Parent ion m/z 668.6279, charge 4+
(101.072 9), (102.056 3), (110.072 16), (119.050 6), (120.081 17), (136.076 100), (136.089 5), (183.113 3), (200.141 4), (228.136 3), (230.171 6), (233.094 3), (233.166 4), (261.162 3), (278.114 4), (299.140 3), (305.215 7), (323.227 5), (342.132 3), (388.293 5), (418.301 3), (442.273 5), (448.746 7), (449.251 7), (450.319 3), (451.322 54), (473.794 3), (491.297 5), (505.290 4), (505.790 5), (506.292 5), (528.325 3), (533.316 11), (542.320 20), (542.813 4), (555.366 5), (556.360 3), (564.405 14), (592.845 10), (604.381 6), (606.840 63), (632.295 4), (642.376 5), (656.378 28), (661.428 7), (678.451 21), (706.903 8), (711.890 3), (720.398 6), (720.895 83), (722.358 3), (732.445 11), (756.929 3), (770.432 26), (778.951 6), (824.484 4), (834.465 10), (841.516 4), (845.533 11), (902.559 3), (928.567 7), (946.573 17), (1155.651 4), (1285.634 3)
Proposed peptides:
- [TMTpro]-WLQLTHEVEVQYYNIK[TMTpro]: 0.99
Monoisotopic mass: 2670.4667 Da; Cleavages seen: 15 of 15; Measured neutral mass: 2670.482 Da
Peak identities: immonium Y 136.08 | b9(2+) 720.90 | b7(2+) 606.84 | y1 451.32 | b8(2+) 656.38 | b10(2+) 770.43 | y3 678.45 | b6(2+) 542.32 | b5 946.57 | immonium H 110.07 | y2 564.41 | b4 845.53 | b3 732.45 | b6-18(2+) 533.32 | b11(2+) 834.47 | immonium Q 101.07 | intact tag 305.22 | y3-17 661.43 | b5-18 928.57 | b2 604.38 | b1 491.30 | y4-17 824.48 | int. YN 278.11 | int. VQ-28 200.14 | y4 841.52 | int. VQ 228.14 | b9-18(2+) 711.89 | immonium E 102.06

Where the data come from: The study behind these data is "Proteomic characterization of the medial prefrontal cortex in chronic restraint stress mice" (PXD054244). In terms of species, the sample is from Mus musculus. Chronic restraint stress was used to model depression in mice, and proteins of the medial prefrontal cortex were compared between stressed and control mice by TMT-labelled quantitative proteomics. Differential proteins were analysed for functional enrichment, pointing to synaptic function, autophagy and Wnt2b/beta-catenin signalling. Enzyme used for proteolysis: trypsin. Instrument: Orbitrap Fusion Lumos.